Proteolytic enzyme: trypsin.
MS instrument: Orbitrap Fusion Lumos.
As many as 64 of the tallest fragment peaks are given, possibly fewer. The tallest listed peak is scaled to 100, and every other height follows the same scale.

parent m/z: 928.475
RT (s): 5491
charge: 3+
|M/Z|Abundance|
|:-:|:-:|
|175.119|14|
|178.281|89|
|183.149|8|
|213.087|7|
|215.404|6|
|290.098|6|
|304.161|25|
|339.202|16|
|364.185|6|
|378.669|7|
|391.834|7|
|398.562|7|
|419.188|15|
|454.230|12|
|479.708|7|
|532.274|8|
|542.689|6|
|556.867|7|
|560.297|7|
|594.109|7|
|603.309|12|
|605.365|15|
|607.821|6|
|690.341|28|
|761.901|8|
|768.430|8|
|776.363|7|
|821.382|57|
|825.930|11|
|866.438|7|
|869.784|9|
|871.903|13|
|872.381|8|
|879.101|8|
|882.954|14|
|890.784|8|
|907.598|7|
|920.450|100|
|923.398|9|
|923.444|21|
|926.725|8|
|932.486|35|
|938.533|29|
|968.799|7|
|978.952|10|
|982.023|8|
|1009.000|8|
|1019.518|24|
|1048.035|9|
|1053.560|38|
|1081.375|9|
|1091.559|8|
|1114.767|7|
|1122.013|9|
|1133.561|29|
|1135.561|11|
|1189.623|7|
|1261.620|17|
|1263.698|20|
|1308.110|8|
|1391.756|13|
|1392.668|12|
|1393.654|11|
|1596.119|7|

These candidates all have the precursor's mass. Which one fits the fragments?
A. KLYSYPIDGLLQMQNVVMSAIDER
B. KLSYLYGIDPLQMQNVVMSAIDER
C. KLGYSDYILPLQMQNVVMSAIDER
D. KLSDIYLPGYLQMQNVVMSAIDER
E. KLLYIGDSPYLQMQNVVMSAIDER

B fits best.

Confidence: near certain
Ion assignments: 175.12: y1; 213.09: int. DP; 304.16: y2; 339.20: int. PLQ; 364.19: int. LSY; 419.19: y3; 454.23: int. DPLQ; 532.27: y4; 603.31: y5; 605.37: b5; 690.34: y6; 761.90: b13^2; 768.43: b6; 821.38: y7; 825.93: b14^2; 882.95: b15^2; 920.45: y8; 923.44: y16^2; 932.49: b16^2; 938.53: b8; 982.02: b17^2; 1019.52: y9; 1053.56: b9; 1133.56: y10; 1261.62: y11; 1263.70: b11; 1391.76: b12; 1392.67: y12